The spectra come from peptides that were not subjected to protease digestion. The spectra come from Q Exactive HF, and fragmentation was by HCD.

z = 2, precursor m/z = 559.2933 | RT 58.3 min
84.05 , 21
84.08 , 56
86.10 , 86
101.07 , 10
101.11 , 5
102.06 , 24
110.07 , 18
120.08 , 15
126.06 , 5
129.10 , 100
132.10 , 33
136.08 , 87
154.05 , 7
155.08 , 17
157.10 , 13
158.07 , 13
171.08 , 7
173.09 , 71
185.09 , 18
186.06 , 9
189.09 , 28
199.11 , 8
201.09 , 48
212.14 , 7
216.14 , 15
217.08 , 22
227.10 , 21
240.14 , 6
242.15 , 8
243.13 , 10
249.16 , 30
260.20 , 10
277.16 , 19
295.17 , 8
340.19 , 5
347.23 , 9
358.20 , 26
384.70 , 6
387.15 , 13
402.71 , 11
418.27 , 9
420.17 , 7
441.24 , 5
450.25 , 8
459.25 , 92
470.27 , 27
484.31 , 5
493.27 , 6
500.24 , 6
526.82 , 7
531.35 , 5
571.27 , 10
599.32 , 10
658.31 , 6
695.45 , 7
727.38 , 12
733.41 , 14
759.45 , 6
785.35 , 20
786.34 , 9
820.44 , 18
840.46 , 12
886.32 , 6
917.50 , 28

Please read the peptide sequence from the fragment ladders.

Neutral mass 1116.572 Da (precursor m/z 559.2933, 2+).

y ions read from the C-terminal end; the starting point is water plus a proton (19.018):
y1 132.10: +113.08 = L/I
y2 260.20: +128.10 = K
y3 347.23: +87.03 = S
y4 418.27: +71.04 = A
y5 531.35: +113.08 = L/I
y7 733.41: +202.06 = tentatively A + M, or C + V, or D + S, order unknown
y8 820.44: +87.03 = S
y9 917.50: +97.06 = P
From the end of the y ladder to the whole peptide (MH+): 200.08 = tentatively A + E, or C + P, order unknown

What the steps support is [200.08]PS[202.06]LASKL; they leave the rest open. I and L are not distinguished.

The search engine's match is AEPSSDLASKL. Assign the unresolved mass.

AE accounts for the 200.08 gap (calc. 200.080).
SD accounts for the 202.06 gap (calc. 202.059).
Its calculated mass is 1116.566 Da, and the precursor gives 1116.572.

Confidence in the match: confident, 99%
Labelled peaks:
* 84.05 = immonium E-H2O
* 84.08 = immonium K-NH3
* 86.10 = immonium L/I
* 101.11 = immonium K
* 102.06 = immonium E
* 132.10 = y1
* 173.09 = a2
* 201.09 = b2
* 260.20 = y2
* 347.23 = y3
* 387.15 = internal-PSSD
* 418.27 = y4
* 450.25 = y9-H2O 2+
* 459.25 = y9 2+
* 500.24 = internal-PSSDL
* 531.35 = y5
* 571.27 = internal-PSSDLA
* 733.41 = y7
* 820.44 = y8
* 917.50 = y9